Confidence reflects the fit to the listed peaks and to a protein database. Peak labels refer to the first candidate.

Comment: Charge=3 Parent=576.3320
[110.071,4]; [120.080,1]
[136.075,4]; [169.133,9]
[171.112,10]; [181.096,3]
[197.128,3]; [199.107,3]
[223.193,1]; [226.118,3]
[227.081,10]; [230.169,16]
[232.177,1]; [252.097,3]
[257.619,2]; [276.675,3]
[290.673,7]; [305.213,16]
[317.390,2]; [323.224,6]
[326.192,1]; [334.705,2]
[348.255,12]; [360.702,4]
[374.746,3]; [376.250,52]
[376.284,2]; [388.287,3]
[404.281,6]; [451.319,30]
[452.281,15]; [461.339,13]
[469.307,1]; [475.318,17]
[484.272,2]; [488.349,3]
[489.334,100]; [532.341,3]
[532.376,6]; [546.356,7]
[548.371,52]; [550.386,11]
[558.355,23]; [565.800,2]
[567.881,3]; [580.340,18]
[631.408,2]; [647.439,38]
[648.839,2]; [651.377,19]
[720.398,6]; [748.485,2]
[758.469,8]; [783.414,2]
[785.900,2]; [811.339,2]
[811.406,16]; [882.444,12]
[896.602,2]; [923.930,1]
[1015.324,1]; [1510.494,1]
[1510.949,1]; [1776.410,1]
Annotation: 451.319 (y1); 550.386 (y2); 647.439 (y3); 748.485 (y4); 374.746 (y4(2+)); 452.281 (b1); 580.340 (b2); 651.377 (b3); 811.406 (b4); 882.444 (b5); 532.376 (y2-H2O); 783.414 (a4); 120.080 (immonium F); 305.213 (intact tag)
ID: (+304.21)-FQAC(+57.02)APTPVK(+304.21) - 0.99
Modifications: a TMTpro tag on the N-terminus, carbamidomethylation on C4 and a TMTpro tag on K10
Chemical formula: C66[13C]14H129N15[15N]4O20S
Monoisotopic mass: 1725.9733 Da
Intensity explained: 30%
Bond coverage: 9 of 9
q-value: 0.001
Residues the ladder does not order: none

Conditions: The peptides result from digestion with trypsin. The spectra were recorded on Orbitrap Exploris 480. Multiply charged fragments may be listed at their singly charged m/z, since the data were charge-deconvoluted.